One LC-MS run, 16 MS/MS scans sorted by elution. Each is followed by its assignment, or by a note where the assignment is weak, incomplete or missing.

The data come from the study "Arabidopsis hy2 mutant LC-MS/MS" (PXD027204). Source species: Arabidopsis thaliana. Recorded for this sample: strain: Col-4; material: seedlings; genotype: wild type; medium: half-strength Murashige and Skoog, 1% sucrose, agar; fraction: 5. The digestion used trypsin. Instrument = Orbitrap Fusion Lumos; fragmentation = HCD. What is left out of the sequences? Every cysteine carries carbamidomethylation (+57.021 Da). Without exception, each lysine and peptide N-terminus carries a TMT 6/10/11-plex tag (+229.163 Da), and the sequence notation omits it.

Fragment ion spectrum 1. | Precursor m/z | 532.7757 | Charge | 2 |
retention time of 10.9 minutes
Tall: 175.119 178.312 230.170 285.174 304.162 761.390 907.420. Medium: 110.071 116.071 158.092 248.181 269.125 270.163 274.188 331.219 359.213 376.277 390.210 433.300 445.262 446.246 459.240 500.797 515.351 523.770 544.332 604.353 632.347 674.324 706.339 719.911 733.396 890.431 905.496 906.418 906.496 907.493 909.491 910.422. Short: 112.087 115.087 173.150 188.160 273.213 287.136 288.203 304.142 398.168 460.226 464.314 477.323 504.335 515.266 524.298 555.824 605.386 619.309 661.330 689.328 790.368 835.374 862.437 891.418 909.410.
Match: ESSVEER
Certainty: 35%
Runners-up: none found
Observed mass: 1063.537 Da
Fragment ions: imm(R-NH3) at 112.087; y1-NH3 at 158.092; y1 at 175.119; cleaved tag at 230.170; y2-NH3 at 287.136; y2 at 304.162; a1 at 331.219; b1 at 359.213; b2 at 446.246; b3-H2O at 515.266; parent-H2O^2+ at 523.770; a4 at 604.353; y5 at 619.309; b4 at 632.347; y6 at 706.339; a5 at 733.396; b5 at 761.390; a6 at 862.437; b6 at 890.431

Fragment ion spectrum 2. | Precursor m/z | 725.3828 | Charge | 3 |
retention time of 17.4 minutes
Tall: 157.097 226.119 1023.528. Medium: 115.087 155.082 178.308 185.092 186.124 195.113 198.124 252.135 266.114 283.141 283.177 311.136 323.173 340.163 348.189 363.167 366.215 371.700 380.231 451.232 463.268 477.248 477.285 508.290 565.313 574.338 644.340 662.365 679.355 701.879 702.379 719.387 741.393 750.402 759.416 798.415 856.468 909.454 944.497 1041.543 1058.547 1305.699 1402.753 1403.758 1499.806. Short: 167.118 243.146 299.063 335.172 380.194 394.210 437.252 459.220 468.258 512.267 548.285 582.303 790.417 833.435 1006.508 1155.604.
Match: not identified
Observed mass: 2173.127 Da

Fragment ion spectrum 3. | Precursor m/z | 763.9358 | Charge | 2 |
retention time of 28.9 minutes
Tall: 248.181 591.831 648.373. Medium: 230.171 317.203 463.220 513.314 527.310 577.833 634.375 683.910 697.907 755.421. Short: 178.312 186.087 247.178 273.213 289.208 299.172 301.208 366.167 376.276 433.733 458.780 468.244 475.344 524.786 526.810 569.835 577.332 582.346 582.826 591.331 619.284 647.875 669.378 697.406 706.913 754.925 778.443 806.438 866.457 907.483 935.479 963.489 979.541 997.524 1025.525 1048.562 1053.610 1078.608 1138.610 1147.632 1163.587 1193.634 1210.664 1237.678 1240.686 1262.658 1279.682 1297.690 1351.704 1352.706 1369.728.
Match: not identified
Observed mass: 1525.857 Da

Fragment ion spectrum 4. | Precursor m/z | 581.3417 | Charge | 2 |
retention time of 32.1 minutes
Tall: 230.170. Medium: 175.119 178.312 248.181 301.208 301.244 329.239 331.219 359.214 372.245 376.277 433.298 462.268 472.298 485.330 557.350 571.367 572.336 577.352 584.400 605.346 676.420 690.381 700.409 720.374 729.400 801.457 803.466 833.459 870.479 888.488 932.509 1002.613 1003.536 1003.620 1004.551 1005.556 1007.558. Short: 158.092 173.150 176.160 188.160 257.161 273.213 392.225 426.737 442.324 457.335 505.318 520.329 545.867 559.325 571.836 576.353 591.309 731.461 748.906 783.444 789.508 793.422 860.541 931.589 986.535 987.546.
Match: EIVETSVR
Certainty: 90%
Runners-up: none found
Observed mass: 1160.669 Da; Residues whose order the peaks leave open: none
Fragment ions: y1-NH3 at 158.092; y1 at 175.119; cleaved tag at 230.170; y2-NH3 at 257.161; a1 at 331.219; b1 at 359.214; y4 at 462.268; b2 at 472.298; b3 at 571.367; parent-H2O^2+ at 572.336; y5 at 591.309; y6 at 690.381; b4 at 700.409; b5-H2O at 783.444; b5 at 801.457; y7 at 803.466; b6-H2O at 870.479; b6 at 888.488
Probable co-eluting peptide: VVEGDGK, charge 2, m/z 581.35; its peaks: y1 at 376.277; y2 at 433.298; b3 at 557.350; y4 at 605.346; b5 at 729.400; y6 at 833.459

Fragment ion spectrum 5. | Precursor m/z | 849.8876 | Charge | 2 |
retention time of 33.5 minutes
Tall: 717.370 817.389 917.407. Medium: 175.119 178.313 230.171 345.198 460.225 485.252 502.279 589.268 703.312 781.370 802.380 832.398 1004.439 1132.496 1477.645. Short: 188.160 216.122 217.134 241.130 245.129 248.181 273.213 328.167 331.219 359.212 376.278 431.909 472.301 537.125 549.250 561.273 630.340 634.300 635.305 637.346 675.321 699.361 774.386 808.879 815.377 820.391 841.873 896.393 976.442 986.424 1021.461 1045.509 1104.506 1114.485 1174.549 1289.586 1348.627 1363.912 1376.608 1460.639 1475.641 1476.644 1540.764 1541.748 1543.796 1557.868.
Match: no confident match
Observed mass: 1697.761 Da

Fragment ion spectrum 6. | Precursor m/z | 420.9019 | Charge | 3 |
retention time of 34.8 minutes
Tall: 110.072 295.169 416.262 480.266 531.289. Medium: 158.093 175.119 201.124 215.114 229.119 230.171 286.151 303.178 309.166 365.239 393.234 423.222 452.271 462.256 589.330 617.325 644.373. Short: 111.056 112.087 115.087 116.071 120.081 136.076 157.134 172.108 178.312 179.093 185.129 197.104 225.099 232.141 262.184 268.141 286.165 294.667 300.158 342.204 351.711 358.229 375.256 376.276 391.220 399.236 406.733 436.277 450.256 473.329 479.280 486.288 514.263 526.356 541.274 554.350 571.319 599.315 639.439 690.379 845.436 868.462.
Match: unassigned
Observed mass: 1259.684 Da

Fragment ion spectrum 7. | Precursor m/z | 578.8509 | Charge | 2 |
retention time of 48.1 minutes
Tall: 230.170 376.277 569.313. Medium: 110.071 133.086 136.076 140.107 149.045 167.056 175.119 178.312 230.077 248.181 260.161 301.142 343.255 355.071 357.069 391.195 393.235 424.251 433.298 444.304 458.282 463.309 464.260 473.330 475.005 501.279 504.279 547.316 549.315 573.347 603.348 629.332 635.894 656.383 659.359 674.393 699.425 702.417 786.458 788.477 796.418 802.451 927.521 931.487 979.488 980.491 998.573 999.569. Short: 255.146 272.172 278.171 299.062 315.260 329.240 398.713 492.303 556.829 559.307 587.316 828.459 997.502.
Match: VTLNEVPR
Certainty: 50%
Runners-up: VQISDLPR 5%
Observed mass: 1155.687 Da
Fragment ions for the leading candidate: y1 at 175.119; cleaved tag at 230.170; y2-NH3 at 255.146; y2 at 272.172; b1 at 329.240; b5 at 786.458; y7 at 828.459

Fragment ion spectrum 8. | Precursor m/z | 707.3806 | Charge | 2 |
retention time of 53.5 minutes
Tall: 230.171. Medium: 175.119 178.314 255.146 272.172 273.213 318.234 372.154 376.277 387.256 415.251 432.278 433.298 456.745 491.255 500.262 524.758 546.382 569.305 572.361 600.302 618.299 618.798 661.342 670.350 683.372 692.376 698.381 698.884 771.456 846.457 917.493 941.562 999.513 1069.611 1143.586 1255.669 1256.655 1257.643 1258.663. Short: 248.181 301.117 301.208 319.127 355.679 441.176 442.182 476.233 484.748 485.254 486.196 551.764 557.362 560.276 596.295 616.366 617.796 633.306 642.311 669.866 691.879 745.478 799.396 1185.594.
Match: no confident match
Observed mass: 1412.747 Da
Seems to contain ions of: WTVTEAPEPR, charge 2, m/z 707.88; its peaks: y1 at 175.119; y2 at 272.172; y5 at 569.305; b3 at 616.366; y7 at 799.396; b5 at 846.457; b6 at 917.493; y9 at 999.513; b8 at 1143.586

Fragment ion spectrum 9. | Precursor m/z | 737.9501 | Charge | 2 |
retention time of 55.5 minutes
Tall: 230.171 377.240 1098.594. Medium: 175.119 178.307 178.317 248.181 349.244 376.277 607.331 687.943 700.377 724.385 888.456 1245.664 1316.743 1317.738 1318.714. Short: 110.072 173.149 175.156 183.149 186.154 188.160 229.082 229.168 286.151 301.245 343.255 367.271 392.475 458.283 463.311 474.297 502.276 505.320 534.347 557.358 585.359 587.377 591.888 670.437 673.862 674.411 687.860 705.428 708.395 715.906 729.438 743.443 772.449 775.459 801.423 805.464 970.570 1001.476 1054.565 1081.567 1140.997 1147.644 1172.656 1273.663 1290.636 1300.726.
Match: unassigned
Observed mass: 1473.886 Da
Seems to contain ions of: FPISTPTAGAQR, charge 2, m/z 737.92; its peaks: y1 at 175.119; y5 at 502.276; b3 at 587.377; b4 at 674.411; y7 at 700.377; b5 at 775.459; y8 at 801.423; y9 at 888.456; y11 at 1098.594; b10 at 1172.656

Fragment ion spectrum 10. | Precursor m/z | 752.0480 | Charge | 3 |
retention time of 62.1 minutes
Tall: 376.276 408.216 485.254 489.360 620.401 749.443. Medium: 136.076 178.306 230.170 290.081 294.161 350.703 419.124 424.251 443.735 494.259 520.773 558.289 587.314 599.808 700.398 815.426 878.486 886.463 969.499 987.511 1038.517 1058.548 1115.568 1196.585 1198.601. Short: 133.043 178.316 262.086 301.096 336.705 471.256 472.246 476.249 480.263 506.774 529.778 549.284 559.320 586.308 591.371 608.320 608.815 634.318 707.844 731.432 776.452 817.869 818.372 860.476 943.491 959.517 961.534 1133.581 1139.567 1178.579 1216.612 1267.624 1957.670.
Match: unknown
Observed mass: 2253.122 Da

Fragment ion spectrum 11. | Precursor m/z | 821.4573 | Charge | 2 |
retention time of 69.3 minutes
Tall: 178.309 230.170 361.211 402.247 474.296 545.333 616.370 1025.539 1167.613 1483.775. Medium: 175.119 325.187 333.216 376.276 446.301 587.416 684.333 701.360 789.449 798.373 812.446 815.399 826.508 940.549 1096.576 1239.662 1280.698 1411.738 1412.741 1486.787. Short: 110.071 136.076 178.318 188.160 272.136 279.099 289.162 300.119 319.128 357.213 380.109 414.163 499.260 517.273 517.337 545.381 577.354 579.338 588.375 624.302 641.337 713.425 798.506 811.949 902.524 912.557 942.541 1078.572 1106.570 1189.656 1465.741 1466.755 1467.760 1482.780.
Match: none found
Observed mass: 1640.900 Da
Seems to contain ions of: MIAAPINPSDINR, charge 2, m/z 820.96; its peaks: y1 at 175.119; y2 at 289.162; y3 at 402.247; b2 at 474.296; y4 at 517.273; b3 at 545.333; b4 at 616.370; y6 at 701.360; b5 at 713.425; y7 at 815.399; b6 at 826.508; b7 at 940.549; y9 at 1025.539; y10 at 1096.576; y11 at 1167.613; b10 at 1239.662; y12 at 1280.698

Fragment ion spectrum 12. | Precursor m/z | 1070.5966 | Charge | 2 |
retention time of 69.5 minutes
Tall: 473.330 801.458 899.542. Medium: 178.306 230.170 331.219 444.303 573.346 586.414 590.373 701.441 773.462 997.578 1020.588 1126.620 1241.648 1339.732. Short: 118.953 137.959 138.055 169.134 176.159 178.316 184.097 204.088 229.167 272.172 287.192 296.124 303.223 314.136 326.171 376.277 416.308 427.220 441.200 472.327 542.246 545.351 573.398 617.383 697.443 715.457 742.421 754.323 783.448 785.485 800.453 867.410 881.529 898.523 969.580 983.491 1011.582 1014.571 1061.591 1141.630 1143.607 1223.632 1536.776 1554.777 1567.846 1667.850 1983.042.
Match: unidentified
Observed mass: 2139.179 Da

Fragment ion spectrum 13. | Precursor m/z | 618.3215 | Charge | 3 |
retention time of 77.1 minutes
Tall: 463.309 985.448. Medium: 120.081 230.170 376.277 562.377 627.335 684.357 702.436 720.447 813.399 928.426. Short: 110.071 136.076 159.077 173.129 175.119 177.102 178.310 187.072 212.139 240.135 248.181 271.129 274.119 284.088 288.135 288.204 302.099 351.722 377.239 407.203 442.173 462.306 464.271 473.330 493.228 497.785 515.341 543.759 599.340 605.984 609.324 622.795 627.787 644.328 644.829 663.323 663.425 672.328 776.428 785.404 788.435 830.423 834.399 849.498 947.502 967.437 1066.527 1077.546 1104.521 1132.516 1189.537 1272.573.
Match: none found
Observed mass: 1851.943 Da
Seems to contain ions of: FSYGEDGFGTVSK, charge 3, m/z 617.99; its peaks: y1 at 376.277; y2 at 463.309; b2 at 464.271; y3 at 562.377; b3 at 627.335; y4 at 663.425; b4 at 684.357; y5 at 720.447; b5 at 813.399; b6 at 928.426; b7 at 985.448; b8 at 1132.516; b9 at 1189.537

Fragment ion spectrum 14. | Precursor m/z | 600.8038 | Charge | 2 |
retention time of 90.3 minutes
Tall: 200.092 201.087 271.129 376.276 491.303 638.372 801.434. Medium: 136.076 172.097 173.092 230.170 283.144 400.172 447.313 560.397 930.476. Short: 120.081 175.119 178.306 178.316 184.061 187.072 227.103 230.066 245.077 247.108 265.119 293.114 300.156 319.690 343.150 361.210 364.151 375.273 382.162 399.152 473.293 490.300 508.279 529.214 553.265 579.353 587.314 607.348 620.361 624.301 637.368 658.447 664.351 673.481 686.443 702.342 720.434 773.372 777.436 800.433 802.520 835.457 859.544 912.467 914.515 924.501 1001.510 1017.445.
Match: unknown
Observed mass: 1199.593 Da

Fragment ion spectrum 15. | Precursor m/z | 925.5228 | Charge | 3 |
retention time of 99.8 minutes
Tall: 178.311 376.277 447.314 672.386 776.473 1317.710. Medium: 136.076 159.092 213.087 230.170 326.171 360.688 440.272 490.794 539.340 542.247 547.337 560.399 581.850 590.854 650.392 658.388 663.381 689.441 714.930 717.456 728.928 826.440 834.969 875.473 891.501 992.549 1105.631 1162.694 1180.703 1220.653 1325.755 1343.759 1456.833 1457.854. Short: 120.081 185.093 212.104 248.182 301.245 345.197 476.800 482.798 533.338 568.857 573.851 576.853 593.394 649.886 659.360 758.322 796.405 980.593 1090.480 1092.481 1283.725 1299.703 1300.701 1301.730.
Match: unknown
Observed mass: 2773.547 Da

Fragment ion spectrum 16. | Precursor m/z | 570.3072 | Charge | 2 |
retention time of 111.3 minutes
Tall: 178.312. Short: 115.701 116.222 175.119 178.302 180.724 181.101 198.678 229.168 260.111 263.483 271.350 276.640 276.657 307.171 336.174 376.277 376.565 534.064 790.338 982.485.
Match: no confident match
Observed mass: 1138.600 Da